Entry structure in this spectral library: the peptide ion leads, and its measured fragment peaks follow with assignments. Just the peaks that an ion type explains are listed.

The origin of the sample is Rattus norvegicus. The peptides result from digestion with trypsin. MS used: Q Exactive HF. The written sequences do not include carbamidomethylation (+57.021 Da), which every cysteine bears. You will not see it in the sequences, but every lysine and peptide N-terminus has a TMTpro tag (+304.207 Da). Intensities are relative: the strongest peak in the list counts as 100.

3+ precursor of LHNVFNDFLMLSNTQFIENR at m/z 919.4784
[110.071,5] <immonium H>
[120.081,10] <immonium F>
[175.119,5] <y1>
[243.134,3] <internal IE>
[289.162,8] <y2>
[305.214,4] <intact tag>
[377.145,6] <internal FND>
[418.204,5] <y3>
[418.298,8] <b1>
[531.289,5] <y4>
[555.357,18] <b2>
[669.401,46] <b3>
[678.359,9] <y5>
[740.474,14] <a4>
[768.468,39] <b4>
[806.410,6] <y6>
[887.543,4] <a5>
[907.464,8] <y7>
[915.538,12] <b5>
[1004.479,3] <y8-NH3>
[1021.506,13] <y8>
[1029.580,11] <b6>
[1091.511,6] <y9-NH3>
[1108.539,38] <y9>
[1127.580,11] <b7-NH3>
[1144.607,100] <b7>
[1204.599,4] <y10-NH3>
[1221.622,26] <y10>
[1263.681,30] <a8>
[1274.650,6] <b8-NH3>
[1291.676,39] <b8>
[1335.638,5] <y11-NH3>
[1352.663,27] <y11>
[1376.763,4] <a9>
[1387.735,3] <b9-NH3>
[1404.760,20] <b9>
[1465.748,11] <y12>
[1535.801,5] <b10>
[1612.816,3] <y13>
Reliability: high, 99%

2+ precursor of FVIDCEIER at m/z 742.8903
[120.081,13] <immonium F>
[158.092,4] <y1-NH3>
[175.119,40] <y1>
[287.135,4] <y2-NH3>
[304.162,4] <y2>
[305.214,21] <intact tag>
[417.246,15] <y3>
[424.288,8] <a1>
[452.283,21] <b1>
[551.353,23] <b2>
[664.435,14] <b3>
[689.292,5] <y5-NH3>
[706.319,100] <y5>
[779.462,32] <b4>
[804.320,4] <y6-NH3>
[821.345,10] <y6>
[934.429,5] <y7>
[1033.498,20] <y8>
[1040.541,4] <a6>
[1068.536,23] <b6>
Reliability: high, 99%

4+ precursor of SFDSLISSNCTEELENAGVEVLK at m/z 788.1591
[157.097,4] <internal GV>
[183.113,5] <internal SL-H2O>
[186.087,7] <internal NA>
[201.123,10] <internal SL>
[229.118,8] <internal VE>
[259.092,13] <internal EE>
[286.138,3] <internal GVE>
[305.214,4] <intact tag>
[315.130,4] <internal ENA>
[357.176,3] <internal LEN>
[392.246,4] <b1>
[451.320,80] <y1>
[539.316,4] <b2>
[564.404,83] <y2>
[654.342,18] <b3>
[663.472,29] <y3>
[723.363,25] <b4-H2O>
[741.374,58] <b4>
[774.505,6] <y4-H2O>
[792.515,38] <y4>
[826.463,13] <a5>
[836.447,17] <b5-H2O>
[854.457,100] <b5>
[891.583,4] <y5>
[948.605,14] <y6>
[967.542,58] <b6>
[1019.642,4] <y7>
[1036.563,8] <b7-H2O>
[1054.573,20] <b7>
[1123.595,5] <b8-H2O>
[1133.685,4] <y8>
[1141.606,4] <b8>
[1255.646,7] <b9>
[1415.679,14] <b10>
[2202.018,4] <b17>
Reliability: high, 99%

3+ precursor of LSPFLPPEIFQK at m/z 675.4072
[120.081,17] <immonium F>
[183.149,4] <internal LP-CO>
[195.113,7] <internal PP>
[199.108,4] <internal PE-CO>
[211.144,3] <internal LP>
[227.103,14] <internal PE>
[305.214,10] <intact tag>
[324.156,34] <internal PPE>
[340.187,9] <internal PEI>
[390.304,6] <a1>
[418.299,29] <b1>
[437.239,16] <internal LPPE>
[451.320,49] <y1>
[487.320,11] <b2-H2O>
[505.331,41] <b2>
[562.351,14] <y2-NH3>
[574.388,4] <a3>
[579.379,29] <y2>
[584.308,5] <internal PPEIF>
[584.372,5] <b3-H2O>
[602.383,4] <b3>
[712.367,5] <internal PPEIFQ>
[721.457,30] <a4>
[726.447,48] <y3>
[749.452,100] <b4>
[834.541,31] <a5>
[839.531,15] <y4>
[862.536,91] <b5>
[968.574,8] <y5>
[1065.626,36] <y6>
[1145.656,5] <y7-NH3>
[1162.679,84] <y7>
Reliability: high, 99%